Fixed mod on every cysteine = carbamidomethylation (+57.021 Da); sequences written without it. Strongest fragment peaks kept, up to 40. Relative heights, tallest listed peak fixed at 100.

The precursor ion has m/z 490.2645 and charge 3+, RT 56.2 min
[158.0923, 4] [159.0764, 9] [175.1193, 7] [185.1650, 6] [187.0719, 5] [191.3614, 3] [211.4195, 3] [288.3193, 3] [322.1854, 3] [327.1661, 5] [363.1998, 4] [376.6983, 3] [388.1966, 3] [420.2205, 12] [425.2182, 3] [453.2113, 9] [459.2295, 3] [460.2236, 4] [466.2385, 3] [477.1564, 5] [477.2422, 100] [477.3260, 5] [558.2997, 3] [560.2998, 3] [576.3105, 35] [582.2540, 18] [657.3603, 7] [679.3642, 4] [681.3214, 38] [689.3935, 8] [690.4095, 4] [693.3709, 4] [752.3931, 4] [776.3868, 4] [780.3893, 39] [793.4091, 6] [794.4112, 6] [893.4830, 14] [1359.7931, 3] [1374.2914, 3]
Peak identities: 175.1193 = y1 +R; 363.1998 = y3 +ST; 420.2205 = y4 +G; 477.2422 = y5 +G; 576.3105 = y6 +V; 689.3935 = y7 +L; 453.2113 = b4; 582.2540 = b5 +E; 681.3214 = b6 +V; 780.3893 = b7 +V; 158.0923 = y1-NH3; 459.2295 = y5-H2O; 558.2997 = y6-H2O; 425.2182 = a4; 752.3931 = a7
Possible sequences:
1. SDIHEVVLVGGSTR | almost certain, 99%
Elemental formula: C62H105N19O22
Monoisotopic mass: 1467.7682 Da
Backbone bonds with an ion: 9 of 13
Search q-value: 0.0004
Source protein: Endoplasmic reticulum chaperone BIP (BV898_12581, A0A1W0WD78)
Position in protein: 361-374
Neutral mass: 1467.772 Da
Order not shown by the fragments: S1-H4, S12-T13

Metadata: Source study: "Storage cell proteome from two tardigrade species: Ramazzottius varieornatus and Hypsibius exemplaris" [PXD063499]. Organisms in this study: Ramazzottius varieornatus and Hypsibius exemplaris. Sample details: material: storage cells; treatment: starved 48 h. Digestion of the proteins employed trypsin. Mass spectrometer Orbitrap Exploris 480, fragmentation HCD.